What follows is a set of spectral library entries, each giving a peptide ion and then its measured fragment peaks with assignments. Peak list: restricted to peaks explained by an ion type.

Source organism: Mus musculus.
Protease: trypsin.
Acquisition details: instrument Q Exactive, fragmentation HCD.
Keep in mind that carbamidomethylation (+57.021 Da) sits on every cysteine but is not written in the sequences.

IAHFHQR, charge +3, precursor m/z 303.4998
84.045: 0.03 Q-NH3 immonium, 86.097: 1.00 L/I immonium, 101.071: 0.03 Q immonium, 110.072: 0.24 H immonium, 112.087: 0.02 R-NH3 immonium
120.081: 0.02 F immonium, 157.133: 0.03 a2, 175.119: 0.17 y1, 181.108: 0.09 internal-AH-CO, 209.103: 0.26 internal-AH
257.139: 0.03 internal-HF-CO, 285.135: 0.06 internal-HF, 285.167: 0.04 y2-H2O, 286.150: 0.09 y2-NH3, 356.169: 0.02 internal-AHF
362.684: 0.14 y5^2, 398.202: 0.08 y6^2, 440.235: 0.16 y3, 570.278: 0.03 y4-NH3, 587.304: 0.28 y4
Confidence: 99%

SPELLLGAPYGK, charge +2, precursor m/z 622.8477
86.097: 1.00 L/I immonium, 102.055: 0.17 E immonium, 129.102: 0.32 y1-H2O, 130.086: 0.14 y1-NH3, 136.075: 0.24 Y immonium
147.112: 0.21 y1, 157.096: 0.19 a2, 185.091: 0.15 b2, 204.133: 0.13 y2, 286.140: 0.06 a3
296.124: 0.06 b3-H2O, 314.134: 0.22 b3, 340.186: 0.09 internal-PEL, 399.224: 0.07 a4, 409.209: 0.06 b4-H2O
427.216: 0.13 b4, 464.248: 0.42 y4, 592.306: 0.25 y6, 705.392: 0.22 y7
Confidence: 99%

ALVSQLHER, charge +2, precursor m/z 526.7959
84.045: 0.02 E-H2O immonium, 86.097: 0.44 L/I immonium, 101.071: 0.05 Q immonium, 110.071: 0.04 H immonium, 157.133: 0.80 a2
158.092: 0.01 y1-NH3, 159.112: 0.02 internal-VS-CO, 175.118: 0.17 y1, 185.128: 0.78 b2, 187.107: 0.09 internal-VS
213.159: 0.03 internal-LV, 216.097: 0.05 internal-SQ, 251.149: 0.02 internal-LH, 284.195: 0.08 b3, 297.155: 0.03 internal-VSQ-H2O
304.160: 0.11 y2, 315.165: 0.02 internal-VSQ, 332.677: 0.03 y5-H2O^2, 333.170: 0.04 y5-NH3^2, 341.684: 0.02 y5^2
371.226: 0.02 b4, 385.200: 0.18 y6^2, 424.193: 0.03 y3-NH3, 425.727: 0.01 y7-H2O^2, 434.733: 0.16 y7^2
441.218: 0.23 y3, 466.238: 0.02 internal-SQLH, 482.269: 0.01 y8-H2O^2, 491.276: 0.02 y8^2, 491.777: 0.02 y8^2 iso1
517.789: 0.01 parent-H2O^2, 554.302: 0.28 y4, 664.349: 0.01 y5-H2O, 665.336: 0.05 y5-NH3, 682.360: 0.17 y5
751.375: 0.03 y6-H2O, 752.368: 0.08 y6-NH3, 769.391: 1.00 y6, 850.445: 0.03 y7-H2O, 851.430: 0.05 y7-NH3
868.459: 0.57 y7
Confidence: 99%